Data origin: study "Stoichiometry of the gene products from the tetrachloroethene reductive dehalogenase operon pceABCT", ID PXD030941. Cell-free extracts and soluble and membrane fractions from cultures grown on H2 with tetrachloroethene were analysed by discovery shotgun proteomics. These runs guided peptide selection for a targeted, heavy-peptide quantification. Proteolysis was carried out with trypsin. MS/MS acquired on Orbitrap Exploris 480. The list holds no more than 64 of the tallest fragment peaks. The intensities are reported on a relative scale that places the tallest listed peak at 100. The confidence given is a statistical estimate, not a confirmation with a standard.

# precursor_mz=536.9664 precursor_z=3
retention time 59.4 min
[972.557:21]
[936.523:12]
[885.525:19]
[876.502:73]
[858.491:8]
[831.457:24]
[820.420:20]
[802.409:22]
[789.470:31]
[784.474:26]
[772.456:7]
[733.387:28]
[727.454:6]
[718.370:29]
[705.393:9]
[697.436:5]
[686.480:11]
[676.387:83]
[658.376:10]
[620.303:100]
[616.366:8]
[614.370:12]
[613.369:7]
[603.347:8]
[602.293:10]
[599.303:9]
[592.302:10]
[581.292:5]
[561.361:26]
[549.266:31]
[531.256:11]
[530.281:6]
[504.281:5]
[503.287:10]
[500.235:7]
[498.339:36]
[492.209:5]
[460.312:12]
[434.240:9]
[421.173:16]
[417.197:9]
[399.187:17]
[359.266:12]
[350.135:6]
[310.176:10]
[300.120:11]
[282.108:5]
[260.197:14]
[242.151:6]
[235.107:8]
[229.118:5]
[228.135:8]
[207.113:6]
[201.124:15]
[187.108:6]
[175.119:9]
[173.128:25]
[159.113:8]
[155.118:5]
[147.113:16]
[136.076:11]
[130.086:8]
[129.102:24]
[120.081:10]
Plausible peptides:
  KAYADALSLDTTVLK | 99%
Modified residues: none | Elemental formula: C72H121N17O24 | Calculated monoisotopic mass: 1607.8770 Da | Error: +0.2 ppm | Intensity explained: 65%
Annotated peaks:
m/z 147.113: y1
m/z 260.197: y2
m/z 359.266: y3
m/z 460.312: y4
m/z 561.361: y5
m/z 676.387: y6
m/z 789.470: y7
m/z 876.502: y8
m/z 434.240: b4
m/z 549.266: b5
m/z 620.303: b6
m/z 733.387: b7
m/z 820.420: b8
m/z 129.102: y1-H2O
m/z 130.086: y1-NH3
m/z 658.376: y6-H2O
m/z 858.491: y8-H2O
m/z 972.557: y9-NH3
m/z 531.256: b5-H2O
m/z 602.293: b6-H2O
m/z 802.409: b8-H2O
m/z 705.393: a7
m/z 173.128: int LS-CO
m/z 201.124: int LS
m/z 207.113: int AY-CO
m/z 229.118: int LD
m/z 235.107: int AY
m/z 350.135: int YAD
m/z 417.197: int SLDT
m/z 421.173: int AYAD
m/z 136.076: immonium Y